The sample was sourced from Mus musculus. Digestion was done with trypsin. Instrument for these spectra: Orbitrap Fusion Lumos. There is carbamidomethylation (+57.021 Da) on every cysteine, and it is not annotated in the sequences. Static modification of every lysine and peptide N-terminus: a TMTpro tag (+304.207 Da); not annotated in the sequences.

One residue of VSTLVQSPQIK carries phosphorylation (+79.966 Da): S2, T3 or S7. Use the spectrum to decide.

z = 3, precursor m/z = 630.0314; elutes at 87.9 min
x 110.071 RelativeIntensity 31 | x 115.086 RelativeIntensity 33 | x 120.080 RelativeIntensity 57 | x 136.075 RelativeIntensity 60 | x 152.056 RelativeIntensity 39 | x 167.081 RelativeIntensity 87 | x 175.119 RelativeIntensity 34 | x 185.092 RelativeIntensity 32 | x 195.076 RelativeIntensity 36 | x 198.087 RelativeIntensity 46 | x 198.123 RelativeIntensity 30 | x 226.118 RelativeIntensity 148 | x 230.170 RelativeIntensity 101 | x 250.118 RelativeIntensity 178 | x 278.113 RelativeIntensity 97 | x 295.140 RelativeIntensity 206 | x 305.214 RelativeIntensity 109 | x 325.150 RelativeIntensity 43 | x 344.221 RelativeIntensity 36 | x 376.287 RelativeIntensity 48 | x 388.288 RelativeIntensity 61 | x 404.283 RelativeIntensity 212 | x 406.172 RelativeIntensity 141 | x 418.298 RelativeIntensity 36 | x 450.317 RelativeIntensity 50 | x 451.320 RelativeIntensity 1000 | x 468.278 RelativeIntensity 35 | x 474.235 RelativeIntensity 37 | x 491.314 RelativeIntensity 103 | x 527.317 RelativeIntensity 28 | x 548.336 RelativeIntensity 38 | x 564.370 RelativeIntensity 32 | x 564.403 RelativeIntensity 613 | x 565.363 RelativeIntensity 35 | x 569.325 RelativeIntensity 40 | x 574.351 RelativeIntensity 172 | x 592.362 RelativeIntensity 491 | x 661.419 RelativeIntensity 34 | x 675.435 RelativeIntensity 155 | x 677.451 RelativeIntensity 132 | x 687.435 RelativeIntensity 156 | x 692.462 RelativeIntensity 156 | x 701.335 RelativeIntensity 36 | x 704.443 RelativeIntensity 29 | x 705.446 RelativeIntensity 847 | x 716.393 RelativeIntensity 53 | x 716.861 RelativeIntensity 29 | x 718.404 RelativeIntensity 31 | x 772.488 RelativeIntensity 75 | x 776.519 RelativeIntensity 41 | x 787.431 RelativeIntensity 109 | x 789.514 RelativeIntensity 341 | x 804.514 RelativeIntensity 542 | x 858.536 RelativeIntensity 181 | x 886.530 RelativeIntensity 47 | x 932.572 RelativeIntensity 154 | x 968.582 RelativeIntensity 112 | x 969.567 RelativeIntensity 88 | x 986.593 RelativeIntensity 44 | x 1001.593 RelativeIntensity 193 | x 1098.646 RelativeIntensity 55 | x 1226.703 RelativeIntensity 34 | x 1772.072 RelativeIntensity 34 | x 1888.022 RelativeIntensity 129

VSTLVQS(+79.97)PQIK, with S7 as the site. It is S7, and not T3, that fits b3 at 592.362, b4 at 705.446 and b5 at 804.514. Localization to S7 is in line with b3 at 592.362, b4 at 705.446 and b5 at 804.514; localization to S2 is not.

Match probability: 99%
What each peak is: 198.123 int(PQ-28), 226.118 int(PQ), 305.214 cleaved tag, 376.287 a1, 404.283 b1, 451.320 y1, 491.314 b2, 564.370 a3, 564.403 y2, 574.351 b3-18, 592.362 b3, 675.435 y3-17, 677.451 a4, 687.435 b4-18, 692.462 y3, 705.446 b4, 772.488 y4-17, 776.519 a5, 789.514 y4, 804.514 b5, 858.536 y5-98, 932.572 b6, 986.593 y6-98, 1001.593 b7-98, 1098.646 b8-98, 1226.703 b9-98